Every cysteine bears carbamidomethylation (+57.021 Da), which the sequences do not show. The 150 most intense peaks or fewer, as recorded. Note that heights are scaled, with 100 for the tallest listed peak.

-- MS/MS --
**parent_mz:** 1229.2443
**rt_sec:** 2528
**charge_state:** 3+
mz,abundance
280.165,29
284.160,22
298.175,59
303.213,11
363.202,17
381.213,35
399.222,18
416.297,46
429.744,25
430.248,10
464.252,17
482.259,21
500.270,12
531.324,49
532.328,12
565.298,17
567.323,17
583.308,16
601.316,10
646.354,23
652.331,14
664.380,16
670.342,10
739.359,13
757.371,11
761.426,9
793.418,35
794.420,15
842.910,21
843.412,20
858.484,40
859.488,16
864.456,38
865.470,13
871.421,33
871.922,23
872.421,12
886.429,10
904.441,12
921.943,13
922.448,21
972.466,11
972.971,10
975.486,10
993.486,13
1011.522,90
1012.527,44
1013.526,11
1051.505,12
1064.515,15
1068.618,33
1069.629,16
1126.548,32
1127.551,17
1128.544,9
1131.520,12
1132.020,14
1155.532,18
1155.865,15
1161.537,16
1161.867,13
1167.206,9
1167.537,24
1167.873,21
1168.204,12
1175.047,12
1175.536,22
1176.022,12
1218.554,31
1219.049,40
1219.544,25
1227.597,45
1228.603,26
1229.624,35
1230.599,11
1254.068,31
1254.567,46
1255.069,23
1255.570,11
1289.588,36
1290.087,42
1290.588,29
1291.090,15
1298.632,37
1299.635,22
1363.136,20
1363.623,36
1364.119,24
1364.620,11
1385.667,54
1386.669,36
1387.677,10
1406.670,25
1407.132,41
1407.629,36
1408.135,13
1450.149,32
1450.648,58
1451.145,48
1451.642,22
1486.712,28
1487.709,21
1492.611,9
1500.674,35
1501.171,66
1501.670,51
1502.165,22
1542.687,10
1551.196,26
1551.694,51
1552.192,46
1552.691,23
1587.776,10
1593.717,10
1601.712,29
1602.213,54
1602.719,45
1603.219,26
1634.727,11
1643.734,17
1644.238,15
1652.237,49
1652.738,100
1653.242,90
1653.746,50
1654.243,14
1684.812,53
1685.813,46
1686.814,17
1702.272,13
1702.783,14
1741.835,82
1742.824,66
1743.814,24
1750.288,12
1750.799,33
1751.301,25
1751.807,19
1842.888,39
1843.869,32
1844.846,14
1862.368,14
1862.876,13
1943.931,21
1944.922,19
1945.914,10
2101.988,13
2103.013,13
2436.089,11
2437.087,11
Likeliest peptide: SVPVTTTTSSFAASSCGTTTGPTTSATDFAFDDLKR, 99%
PTMs: only the fixed ones
Monoisotopic mass: 3684.7101 Da
Precursor mass error: +0.3 ppm
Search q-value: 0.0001
Protein: Heat shock protein HSP29 (TGGT1_289600, A0A125YQI3)
Protein positions: 36-71
Observed mass: 3684.711 Da
Order taken from the database: S1-V2, S9-F11, G17-T18, P22-T23, K35-R36
Annotated peaks:
| m/z | ion |
|---|---|
| 280.165 | PVT-18 internal |
| 284.160 | b3 |
| 298.175 | PVT internal |
| 303.213 | y2 |
| 399.222 | PVTT internal |
| 416.297 | y3 |
| 500.270 | PVTTT internal |
| 531.324 | y4 |
| 532.328 | y4 13C |
| 601.316 | PVTTTT internal |
| 646.354 | y5 |
| 793.418 | y6 |
| 794.420 | y6 13C |
| 842.910 | y15^2 |
| 843.412 | y15^2 13C |
| 864.456 | y7 |
| 871.421 | y16^2 |
| 871.922 | y16^2 13C |
| 872.421 | y16^2 13C2 |
| 921.943 | y17^2 |
| 922.448 | y17^2 13C |
| 972.466 | y18^2 |
| 972.971 | y18^2 13C |
| 1011.522 | y8 |
| 1012.527 | y8 13C |
| 1013.526 | y8 13C2 |
| 1051.505 | y20^2 |
| 1126.548 | y9 |
| 1127.551 | y9 13C |
| 1131.520 | y21^2 |
| 1132.020 | y21^2 13C |
| 1167.206 | y34^3 |
| 1167.537 | y34^3 13C |
| 1167.873 | y34^3 13C2 |
| 1168.204 | y34^3 13C3 |
| 1218.554 | y23^2 |
| 1219.049 | y23^2 13C |
| 1219.544 | y23^2 13C2 |
| 1227.597 | y10 |
| 1228.603 | y10 13C |
| 1254.068 | y24^2 |
| 1254.567 | y24^2 13C |
| 1255.069 | y24^2 13C2 |
| 1255.570 | y24^2 13C3 |
| 1289.588 | y25^2 |
| 1290.087 | y25^2 13C |
| 1290.588 | y25^2 13C2 |
| 1291.090 | y25^2 13C3 |
| 1298.632 | y11 |
| 1299.635 | y11 13C |
| 1385.667 | y12 |
| 1386.669 | y12 13C |
| 1387.677 | y12 13C2 |
| 1406.670 | b15-18 |
| 1450.149 | y28^2 |
| 1450.648 | y28^2 13C |
| 1451.145 | y28^2 13C2 |
| 1451.642 | y28^2 13C3 |
| 1486.712 | y13 |
| 1487.709 | y13 13C |
| 1500.674 | y29^2 |
| 1501.171 | y29^2 13C |
| 1501.670 | y29^2 13C2 |
| 1502.165 | y29^2 13C3 |
| 1542.687 | y30-17^2 |
| 1551.196 | y30^2 |
| 1551.694 | y30^2 13C |
| 1552.192 | y30^2 13C2 |
| 1552.691 | y30^2 13C3 |
| 1601.712 | y31^2 |
| 1602.213 | y31^2 13C |
| 1602.719 | y31^2 13C2 |
| 1603.219 | y31^2 13C3 |
| 1643.734 | y32-17^2 |
| 1644.238 | y32-17^2 13C |
| 1652.237 | y32^2 |
| 1652.738 | y32^2 13C |
| 1653.242 | y32^2 13C2 |
| 1653.746 | y32^2 13C3 |
| 1684.812 | y15 |
| 1685.813 | y15 13C |
| 1686.814 | y15 13C2 |
| 1741.835 | y16 |
| 1742.824 | y16 13C |
| 1743.814 | y16 13C2 |
| 1842.888 | y17 |
| 1943.931 | y18 |
| 1944.922 | y18 13C |
| 1945.914 | y18 13C2 |
| 2101.988 | y20 |
| 2436.089 | y23 |
| 2437.087 | y23 13C |

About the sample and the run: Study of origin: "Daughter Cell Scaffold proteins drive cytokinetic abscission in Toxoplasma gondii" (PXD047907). The sample was prepared from Toxoplasma gondii GT1. Sample conditions: material: tachyzoites. The peptides result from digestion with trypsin. Instrument for these spectra: Q Exactive.